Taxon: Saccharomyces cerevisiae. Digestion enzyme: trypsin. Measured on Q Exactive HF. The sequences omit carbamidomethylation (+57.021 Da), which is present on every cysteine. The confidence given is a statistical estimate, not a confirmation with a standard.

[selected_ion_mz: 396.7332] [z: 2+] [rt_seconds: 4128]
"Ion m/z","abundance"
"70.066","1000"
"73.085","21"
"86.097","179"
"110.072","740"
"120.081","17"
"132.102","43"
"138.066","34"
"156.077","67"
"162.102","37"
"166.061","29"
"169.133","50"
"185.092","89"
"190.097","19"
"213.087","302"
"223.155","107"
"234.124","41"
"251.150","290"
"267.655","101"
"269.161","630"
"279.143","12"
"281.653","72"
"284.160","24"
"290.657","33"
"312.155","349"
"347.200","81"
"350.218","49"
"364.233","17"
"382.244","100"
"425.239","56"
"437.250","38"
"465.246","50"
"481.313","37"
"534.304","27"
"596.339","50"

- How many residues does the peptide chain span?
  Length: 7 residues.

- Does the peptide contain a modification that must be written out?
  No, there is none to report.

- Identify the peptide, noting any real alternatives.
  VPDVLHL 99%

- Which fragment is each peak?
  * 132.102 = y1
* 269.161 = y2
* 382.244 = y3
* 481.313 = y4
* 596.339 = y5
* 347.200 = y6^2
* 312.155 = b3
* 251.150 = y2-18
* 364.233 = y3-18
* 169.133 = a2
* 284.160 = a3
* 185.092 = internal PD-28
* 213.087 = internal PD
* 350.218 = internal VLH
* 425.239 = internal PDVL
* 465.246 = internal DVLH
* 70.066 = immonium P
* 86.097 = immonium L/I
* 110.072 = immonium H